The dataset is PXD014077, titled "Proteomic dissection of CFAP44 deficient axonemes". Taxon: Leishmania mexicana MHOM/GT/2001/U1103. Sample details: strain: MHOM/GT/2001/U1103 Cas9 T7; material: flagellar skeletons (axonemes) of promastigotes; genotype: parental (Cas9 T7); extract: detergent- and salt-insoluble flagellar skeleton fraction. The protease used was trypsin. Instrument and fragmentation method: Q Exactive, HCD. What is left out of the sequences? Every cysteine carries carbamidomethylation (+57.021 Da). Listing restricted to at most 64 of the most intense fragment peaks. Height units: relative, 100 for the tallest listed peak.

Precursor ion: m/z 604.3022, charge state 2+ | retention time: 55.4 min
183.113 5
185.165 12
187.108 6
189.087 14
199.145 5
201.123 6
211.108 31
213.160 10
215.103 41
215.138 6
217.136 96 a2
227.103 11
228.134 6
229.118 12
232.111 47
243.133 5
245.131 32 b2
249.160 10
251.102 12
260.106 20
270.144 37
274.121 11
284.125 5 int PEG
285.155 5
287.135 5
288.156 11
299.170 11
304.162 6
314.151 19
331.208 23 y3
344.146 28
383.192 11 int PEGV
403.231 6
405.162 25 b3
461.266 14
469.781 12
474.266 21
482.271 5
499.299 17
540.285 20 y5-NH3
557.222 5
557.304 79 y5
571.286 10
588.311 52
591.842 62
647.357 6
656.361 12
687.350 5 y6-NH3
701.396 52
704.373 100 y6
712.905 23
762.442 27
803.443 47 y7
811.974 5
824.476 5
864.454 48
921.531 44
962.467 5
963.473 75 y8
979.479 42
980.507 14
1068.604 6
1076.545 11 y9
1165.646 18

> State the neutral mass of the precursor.
The m/z less the proton mass (1.00728), all multiplied by 2, is 1206.590 Da.

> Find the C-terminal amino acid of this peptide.
Residue: arginine (R).

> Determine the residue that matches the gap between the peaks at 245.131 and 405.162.
Observed difference: 160.031. Matching residue: cysteine (C) with carbamidomethylation. Residue mass: 160.031.

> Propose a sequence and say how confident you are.
* MLCVFPEGVR, probability 0.99